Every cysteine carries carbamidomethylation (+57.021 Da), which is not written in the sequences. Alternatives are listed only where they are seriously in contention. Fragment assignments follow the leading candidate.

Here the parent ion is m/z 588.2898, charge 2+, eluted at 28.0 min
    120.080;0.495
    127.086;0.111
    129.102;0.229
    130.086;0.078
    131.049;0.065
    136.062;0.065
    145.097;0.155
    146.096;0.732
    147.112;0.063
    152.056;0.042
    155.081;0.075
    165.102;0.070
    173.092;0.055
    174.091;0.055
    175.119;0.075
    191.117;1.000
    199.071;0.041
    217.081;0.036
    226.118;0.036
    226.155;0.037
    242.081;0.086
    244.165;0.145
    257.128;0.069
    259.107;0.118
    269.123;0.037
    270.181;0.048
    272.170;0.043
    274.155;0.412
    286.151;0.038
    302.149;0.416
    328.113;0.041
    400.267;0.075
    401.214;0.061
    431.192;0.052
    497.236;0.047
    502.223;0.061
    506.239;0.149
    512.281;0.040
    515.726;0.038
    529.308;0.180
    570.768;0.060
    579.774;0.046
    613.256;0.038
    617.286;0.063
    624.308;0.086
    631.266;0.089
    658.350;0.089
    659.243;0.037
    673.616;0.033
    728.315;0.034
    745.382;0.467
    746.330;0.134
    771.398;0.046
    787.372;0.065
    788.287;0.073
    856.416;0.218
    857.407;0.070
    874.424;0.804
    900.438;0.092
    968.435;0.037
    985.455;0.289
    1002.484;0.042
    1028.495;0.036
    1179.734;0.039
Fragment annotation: 147.11: y1 +K; 244.17: y2 +P; 400.27: y3 +R; 529.31: y4 +E; 658.35: y5 +E; 745.38: y6 +S; 874.42: y7 +E; 1002.48: y8 +Q; 174.09: b1 +(+26.02)-F; 302.15: b2 +Q; 431.19: b3 +E; 129.10: y1-H2O; 130.09: y1-NH3; 226.16: y2-H2O; 512.28: y4-NH3; 856.42: y7-H2O; 985.46: y8-NH3; 146.10: a1; 274.16: a2; 579.77: precursor-NH3^2; 199.07: int. ES-H2O; 217.08: int. ES; 286.15: int. ER; 502.22: int. SEER; 120.08: F immonium
Proposed sequence: (+26.02)-FQESEERPK - very likely
Monoisotopic mass: 1174.5619 Da
Precursor error: +2.7 ppm
Matched intensity: 59%
Cleavages seen: 8 of 8
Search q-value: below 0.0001
Taxon: Homo sapiens
Observed mass: 1174.565 Da

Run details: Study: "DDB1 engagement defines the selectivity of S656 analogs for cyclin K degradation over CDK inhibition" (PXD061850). organism=Homo sapiens. Recorded for this sample: strain: OCI-AML5; material: cells. Protease used: trypsin. The spectra come from Q Exactive HF, and fragmentation was by HCD.